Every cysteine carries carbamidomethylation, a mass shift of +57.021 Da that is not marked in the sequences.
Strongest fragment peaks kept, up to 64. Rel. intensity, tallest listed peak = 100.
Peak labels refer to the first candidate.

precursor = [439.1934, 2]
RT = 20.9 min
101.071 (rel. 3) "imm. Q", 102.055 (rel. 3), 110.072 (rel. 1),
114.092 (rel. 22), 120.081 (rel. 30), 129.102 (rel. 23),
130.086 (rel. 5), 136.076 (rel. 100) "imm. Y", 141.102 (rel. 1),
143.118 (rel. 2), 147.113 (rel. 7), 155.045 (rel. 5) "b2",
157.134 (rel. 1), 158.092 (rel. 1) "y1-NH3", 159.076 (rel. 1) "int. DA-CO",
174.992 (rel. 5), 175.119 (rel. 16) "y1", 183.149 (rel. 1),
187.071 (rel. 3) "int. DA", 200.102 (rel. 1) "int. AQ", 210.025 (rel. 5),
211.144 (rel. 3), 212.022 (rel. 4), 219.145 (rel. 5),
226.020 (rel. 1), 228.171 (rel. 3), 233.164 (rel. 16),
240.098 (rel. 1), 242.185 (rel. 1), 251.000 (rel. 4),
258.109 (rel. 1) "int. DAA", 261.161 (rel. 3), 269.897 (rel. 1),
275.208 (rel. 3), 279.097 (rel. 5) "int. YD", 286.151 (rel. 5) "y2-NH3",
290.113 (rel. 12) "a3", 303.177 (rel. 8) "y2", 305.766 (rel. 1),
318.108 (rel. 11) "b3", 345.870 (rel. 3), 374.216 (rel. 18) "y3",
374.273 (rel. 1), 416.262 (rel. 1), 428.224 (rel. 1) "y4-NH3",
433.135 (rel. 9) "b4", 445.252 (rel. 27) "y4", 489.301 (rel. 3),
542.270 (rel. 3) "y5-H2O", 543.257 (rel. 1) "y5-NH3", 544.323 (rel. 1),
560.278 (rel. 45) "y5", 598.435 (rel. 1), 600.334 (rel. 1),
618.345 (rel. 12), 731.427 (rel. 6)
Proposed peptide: GN[-17.0265]YDAAQR
Confidence in the match: 75%
Not ruled out: anything else (25%)

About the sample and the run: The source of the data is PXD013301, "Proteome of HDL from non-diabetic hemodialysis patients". Sample origin: Homo sapiens. Recorded for this sample: material: HDL from plasma; clinical group: hemodialysis, non-diabetic. The enzyme used for digestion was trypsin. Mass spectrometer: Q Exactive.